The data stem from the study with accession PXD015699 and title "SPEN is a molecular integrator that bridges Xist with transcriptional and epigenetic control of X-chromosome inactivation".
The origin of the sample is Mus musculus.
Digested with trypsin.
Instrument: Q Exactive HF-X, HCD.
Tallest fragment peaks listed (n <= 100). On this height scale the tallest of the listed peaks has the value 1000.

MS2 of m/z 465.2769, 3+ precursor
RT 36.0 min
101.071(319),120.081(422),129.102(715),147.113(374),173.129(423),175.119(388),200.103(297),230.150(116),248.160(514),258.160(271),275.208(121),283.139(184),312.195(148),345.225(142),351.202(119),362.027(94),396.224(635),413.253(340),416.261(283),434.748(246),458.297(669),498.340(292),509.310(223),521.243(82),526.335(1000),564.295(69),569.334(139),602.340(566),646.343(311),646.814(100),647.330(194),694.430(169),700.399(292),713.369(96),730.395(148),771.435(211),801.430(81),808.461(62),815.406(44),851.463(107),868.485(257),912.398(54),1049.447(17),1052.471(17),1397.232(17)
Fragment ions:
ion	m/z
y1 +K	147.113
y2 +T	248.160
y4 +PI	458.297
y6 +NQ	700.399
y7 +A	771.435
y8 +P	868.485
y8++	434.748
b4	413.253
b5 +I	526.335
b6++ +P	312.195
b7 +A	694.430
b8 +N	808.461
y1-H2O	129.102
y2-H2O	230.150
y5-NH3	569.334
y8-NH3	851.463
b4-NH3	396.224
b5-NH3	509.310
a5	498.340
int PAN	283.139
Q immonium	101.071
Hits:
1) KGINIPANQPITK (confidence 99%)
Precursor mass error: -0.0 ppm
From protein: Serine-protein kinase ATM (Atm, Q62388)
Protein positions: 2653-2665
Protein's organism: Mus musculus
Observed mass: 1392.809 Da
Order not shown by the fragments: K1-N4, P10-I11